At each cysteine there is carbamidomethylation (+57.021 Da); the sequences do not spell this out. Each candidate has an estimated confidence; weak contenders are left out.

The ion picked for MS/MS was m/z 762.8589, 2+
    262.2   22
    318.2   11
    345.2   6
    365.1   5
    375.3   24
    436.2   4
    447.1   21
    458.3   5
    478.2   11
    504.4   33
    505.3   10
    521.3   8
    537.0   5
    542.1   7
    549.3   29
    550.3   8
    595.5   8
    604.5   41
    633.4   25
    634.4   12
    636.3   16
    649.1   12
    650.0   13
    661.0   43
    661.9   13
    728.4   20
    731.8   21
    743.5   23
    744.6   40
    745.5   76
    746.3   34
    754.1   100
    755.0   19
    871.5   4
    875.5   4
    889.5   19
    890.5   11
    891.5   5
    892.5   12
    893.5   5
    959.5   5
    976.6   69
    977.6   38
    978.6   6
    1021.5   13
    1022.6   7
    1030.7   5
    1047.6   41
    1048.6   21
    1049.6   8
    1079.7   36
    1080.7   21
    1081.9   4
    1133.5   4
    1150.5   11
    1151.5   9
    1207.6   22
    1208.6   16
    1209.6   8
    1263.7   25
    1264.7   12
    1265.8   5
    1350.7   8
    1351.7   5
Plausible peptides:
1. GFLCASQQEELSR (0.99)
Molecular formula: C63H101N19O23S
Calculated monoisotopic mass: 1523.7038 Da
Explained intensity: 66%
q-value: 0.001
From protein: Chaotic nuclear migration protein 67 (CNM67, P53865)
Protein positions: 305-317
Taxon: Saccharomyces cerevisiae
Order taken from the database: G1-F2
Explained peaks: {"parent-H2O^2": 754.1, "y8": 976.6, "y11^2": 661.0, "y9": 1047.6, "y10^2": 604.5, "y8 13C": 977.6, "y4": 504.4, "b5": 549.3, "y5": 633.4, "b11": 1263.7, "y3": 375.3, "y6-H2O": 743.5, "y10": 1207.6, "y2": 262.2, "y9 13C": 1048.6, "y7": 889.5, "b6": 636.3, "y10 13C": 1208.6, "b9": 1021.5, "y5 13C": 634.4, "b8": 892.5, "b11 13C": 1264.7, "y7 13C": 890.5, "b10": 1150.5, "b4": 478.2, "b3": 318.2, "y4 13C": 505.3, "b10 13C": 1151.5, "a5": 521.3, "b5 13C": 550.3, "y10-H2O^2": 595.5, "b12": 1350.7, "b9 13C": 1022.6, "b8 13C": 893.5, "b12 13C": 1351.7, "y8-NH3": 959.5, "b10-NH3": 1133.5, "b8-NH3": 875.5, "y7-H2O": 871.5}

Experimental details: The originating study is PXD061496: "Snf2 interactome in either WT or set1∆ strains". The biological material was derived from Saccharomyces cerevisiae. Experimental condition: material: Snf2-GFP affinity purification; extract: GFP nanobody pull-down, in-gel trypsin digest. The sample was digested using trypsin. The peptides were measured on Orbitrap Fusion. Fragment masses are of low resolution, good to about 0.5 m/z.